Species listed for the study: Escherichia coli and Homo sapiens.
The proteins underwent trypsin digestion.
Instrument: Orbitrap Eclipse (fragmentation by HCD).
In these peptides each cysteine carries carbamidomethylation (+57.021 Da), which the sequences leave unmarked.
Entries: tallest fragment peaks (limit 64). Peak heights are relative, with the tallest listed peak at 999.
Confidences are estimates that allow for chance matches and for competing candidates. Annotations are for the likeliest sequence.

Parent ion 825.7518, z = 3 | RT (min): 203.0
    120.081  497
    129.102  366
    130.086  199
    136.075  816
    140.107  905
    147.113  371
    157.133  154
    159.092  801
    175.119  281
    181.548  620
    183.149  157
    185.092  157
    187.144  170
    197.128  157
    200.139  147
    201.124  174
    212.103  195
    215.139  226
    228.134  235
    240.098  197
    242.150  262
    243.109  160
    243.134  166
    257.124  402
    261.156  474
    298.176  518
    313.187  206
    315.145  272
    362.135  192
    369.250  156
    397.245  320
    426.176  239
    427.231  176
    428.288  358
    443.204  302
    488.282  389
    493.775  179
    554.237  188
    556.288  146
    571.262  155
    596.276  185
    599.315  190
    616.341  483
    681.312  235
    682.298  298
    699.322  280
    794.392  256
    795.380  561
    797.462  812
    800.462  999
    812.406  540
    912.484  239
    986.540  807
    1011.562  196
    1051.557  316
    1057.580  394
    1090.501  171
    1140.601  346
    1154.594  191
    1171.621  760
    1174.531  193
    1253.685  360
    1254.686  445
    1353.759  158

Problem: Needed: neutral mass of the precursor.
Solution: The expression (m/z − 1.00728) × 3 evaluates to 2474.234 Da.

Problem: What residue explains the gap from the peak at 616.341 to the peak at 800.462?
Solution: Measured gap 184.121 versus residue mass 184.121: a match to lysine (K) with propionylation.

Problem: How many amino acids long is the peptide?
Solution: It has 19 residues.

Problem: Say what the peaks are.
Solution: 129.102 -> y1-H2O, 130.086 -> y1-NH3, 136.075 -> immonium Y, 147.113 -> y1, 159.092 -> immonium W, 187.144 -> int TL-CO, 197.128 -> int TL-H2O, 200.139 -> int LN-CO, 215.139 -> int TL, 228.134 -> int LN, 240.098 -> b2-NH3, 242.150 -> int QL, 243.109 -> int QN, 257.124 -> b2, 261.156 -> y2, 313.187 -> int K(+56.03)Q, 315.145 -> int QW, 426.176 -> b3-NH3, 427.231 -> int K(+56.03)QN, 443.204 -> b3, 488.282 -> y4, 493.775 -> y7(2+), 554.237 -> b4-NH3, 556.288 -> int WQQL, 571.262 -> b4, 599.315 -> y5-NH3, 616.341 -> y5, 681.312 -> b5-H2O, 682.298 -> b5-NH3, 699.322 -> b5, 794.392 -> b6-H2O, 795.380 -> b6-NH3, 800.462 -> y6, 812.406 -> b6, 986.540 -> y7, 1057.580 -> y8, 1090.501 -> b8, 1154.594 -> y9-NH3, 1171.621 -> y9

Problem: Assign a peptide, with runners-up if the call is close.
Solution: QQWQQLYDTLNAWK(+56.03)QNLNK [fairly high, 90%]